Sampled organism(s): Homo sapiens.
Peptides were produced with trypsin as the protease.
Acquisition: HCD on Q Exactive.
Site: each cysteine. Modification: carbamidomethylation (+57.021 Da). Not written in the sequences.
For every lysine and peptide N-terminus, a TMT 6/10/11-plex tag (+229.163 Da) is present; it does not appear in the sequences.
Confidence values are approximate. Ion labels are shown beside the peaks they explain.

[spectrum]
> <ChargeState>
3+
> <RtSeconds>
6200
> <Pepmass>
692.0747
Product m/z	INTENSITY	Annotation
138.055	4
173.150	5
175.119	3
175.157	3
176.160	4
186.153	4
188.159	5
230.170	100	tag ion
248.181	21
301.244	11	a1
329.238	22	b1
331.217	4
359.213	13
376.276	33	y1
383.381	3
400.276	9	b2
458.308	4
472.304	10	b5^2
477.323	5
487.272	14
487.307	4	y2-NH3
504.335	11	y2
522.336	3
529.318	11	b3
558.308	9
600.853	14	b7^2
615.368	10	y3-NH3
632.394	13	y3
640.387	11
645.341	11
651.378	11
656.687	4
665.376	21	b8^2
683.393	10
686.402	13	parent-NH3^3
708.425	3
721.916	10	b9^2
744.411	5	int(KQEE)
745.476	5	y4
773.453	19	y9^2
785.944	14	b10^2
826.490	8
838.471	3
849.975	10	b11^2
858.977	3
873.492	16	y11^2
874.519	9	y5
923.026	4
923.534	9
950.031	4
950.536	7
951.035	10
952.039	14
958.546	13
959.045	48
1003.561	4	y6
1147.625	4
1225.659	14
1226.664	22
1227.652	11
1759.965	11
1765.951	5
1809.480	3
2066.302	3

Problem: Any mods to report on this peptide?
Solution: No reportable modification.

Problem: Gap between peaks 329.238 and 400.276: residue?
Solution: Spacing 71.038 -> alanine (A), residue mass 71.037.

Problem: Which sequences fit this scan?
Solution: VAEGKQEEIQQK
Posterior probability: 99%
Next best: none close